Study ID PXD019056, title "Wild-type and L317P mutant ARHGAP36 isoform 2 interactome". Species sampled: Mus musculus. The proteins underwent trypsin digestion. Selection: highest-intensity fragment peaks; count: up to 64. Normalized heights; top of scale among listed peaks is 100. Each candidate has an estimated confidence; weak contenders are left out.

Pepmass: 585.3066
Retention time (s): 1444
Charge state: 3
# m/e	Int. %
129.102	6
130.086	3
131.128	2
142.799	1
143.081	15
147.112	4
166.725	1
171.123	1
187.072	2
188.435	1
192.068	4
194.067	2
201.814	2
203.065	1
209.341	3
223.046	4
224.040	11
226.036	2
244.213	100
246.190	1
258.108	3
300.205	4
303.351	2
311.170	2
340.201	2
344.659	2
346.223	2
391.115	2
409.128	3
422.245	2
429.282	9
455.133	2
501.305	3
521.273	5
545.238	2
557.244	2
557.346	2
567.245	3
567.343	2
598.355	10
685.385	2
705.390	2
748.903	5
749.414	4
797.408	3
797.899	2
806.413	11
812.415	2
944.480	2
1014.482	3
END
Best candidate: AADSGERPLATSPPGTVK
Estimated confidence: very likely, 90%
PTMs: none; Elemental formula: C74H124N22O27; Monoisotopic mass: 1752.9006 Da; Share of listed intensity explained: 26%; Bond coverage: 7 of 17; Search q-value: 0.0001; Protein: Protein Wiz (Wiz, O88286); Position in protein: 1539-1556; Taxon: Mus musculus; Order not shown by the fragments: G5-T11, P14-V17
Peak identities: 129.102 y1-H2O | 130.086 y1-NH3 | 143.081 b2 | 147.112 y1 | 258.108 b3 | 501.305 y5 | 598.355 y6 | 685.385 y7 | 705.390 y14^2+ | 748.903 y15^2+ | 797.408 y16-H2O^2+ | 797.899 y16-NH3^2+ | 806.413 y16^2+